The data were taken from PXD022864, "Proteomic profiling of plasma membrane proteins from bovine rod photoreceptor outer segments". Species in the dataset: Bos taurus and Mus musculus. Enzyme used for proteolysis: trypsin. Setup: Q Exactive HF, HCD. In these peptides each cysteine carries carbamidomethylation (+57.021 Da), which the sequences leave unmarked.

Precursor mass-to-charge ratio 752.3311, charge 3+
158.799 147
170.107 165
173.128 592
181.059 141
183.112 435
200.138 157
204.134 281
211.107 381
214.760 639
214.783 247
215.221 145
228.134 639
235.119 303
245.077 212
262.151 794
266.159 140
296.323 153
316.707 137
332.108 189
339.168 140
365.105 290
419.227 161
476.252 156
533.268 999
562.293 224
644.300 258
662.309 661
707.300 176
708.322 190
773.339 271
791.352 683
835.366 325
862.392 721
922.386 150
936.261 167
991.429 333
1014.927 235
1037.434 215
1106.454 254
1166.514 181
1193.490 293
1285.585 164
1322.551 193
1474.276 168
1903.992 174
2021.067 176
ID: LNPHKDNDGASDEAEEGGSQGK - secure
Calculated mass: 2253.9734 Da | Mass error: -0.9 ppm | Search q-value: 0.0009 | Organism: Mus musculus | Order taken from the database: L1-N2, P3-A10, S19-Q20, G21-K22
Marked peaks: 200.138 a2; 204.134 y2; 211.107 b2-NH3; 228.134 b2; 235.119 internal PH; 245.077 internal DE; 266.159 internal HK; 332.108 internal SDE; 419.227 y4; 476.252 y5; 533.268 y6; 644.300 y7-H2O; 662.309 y7; 773.339 y8-H2O; 791.352 y8; 862.392 y9; 991.429 y10; 1106.454 y11; 1193.490 y12